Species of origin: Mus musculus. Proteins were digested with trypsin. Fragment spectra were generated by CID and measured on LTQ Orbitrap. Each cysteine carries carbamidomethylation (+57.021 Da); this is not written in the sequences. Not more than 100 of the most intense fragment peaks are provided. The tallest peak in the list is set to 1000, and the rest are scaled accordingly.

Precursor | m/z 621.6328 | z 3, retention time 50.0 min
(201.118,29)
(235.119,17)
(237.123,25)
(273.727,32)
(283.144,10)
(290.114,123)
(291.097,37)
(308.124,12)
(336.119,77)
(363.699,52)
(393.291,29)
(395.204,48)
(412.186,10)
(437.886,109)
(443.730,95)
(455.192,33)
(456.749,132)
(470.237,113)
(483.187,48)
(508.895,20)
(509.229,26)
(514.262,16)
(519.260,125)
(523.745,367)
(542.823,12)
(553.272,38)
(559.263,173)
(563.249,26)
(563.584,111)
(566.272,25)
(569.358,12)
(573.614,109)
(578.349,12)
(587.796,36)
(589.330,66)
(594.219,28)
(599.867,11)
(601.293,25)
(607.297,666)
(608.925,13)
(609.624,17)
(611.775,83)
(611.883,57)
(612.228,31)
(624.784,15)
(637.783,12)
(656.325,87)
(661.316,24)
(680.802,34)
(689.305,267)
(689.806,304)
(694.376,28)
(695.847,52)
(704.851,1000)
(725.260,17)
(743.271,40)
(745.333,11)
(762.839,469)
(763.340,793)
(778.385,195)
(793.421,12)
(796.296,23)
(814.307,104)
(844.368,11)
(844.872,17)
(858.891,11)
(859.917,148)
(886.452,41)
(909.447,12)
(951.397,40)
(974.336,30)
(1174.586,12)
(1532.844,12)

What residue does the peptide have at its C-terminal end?
Lysine [K].

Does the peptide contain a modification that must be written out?
Yes, the peptide has carbamylation on the N-terminus.

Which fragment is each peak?
mz,ion
589.330,y6
363.699,y7^2
456.749,y9^2
514.262,y10^2
1174.586,y11
587.796,y11^2
656.325,y12^2
704.851,y13^2
470.237,y13^3
778.385,y14^2
519.260,y14^3
859.917,y15^2
573.614,y15^3
308.124,b2
455.192,b3
689.305,b5
951.397,b7
637.783,b10^2
745.333,b13^2
858.891,b15^2
695.847,y13-H2O^2
290.114,b2-H2O

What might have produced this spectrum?
[+43.0058]-TYFPHFDVSHGSAQVK (0.90)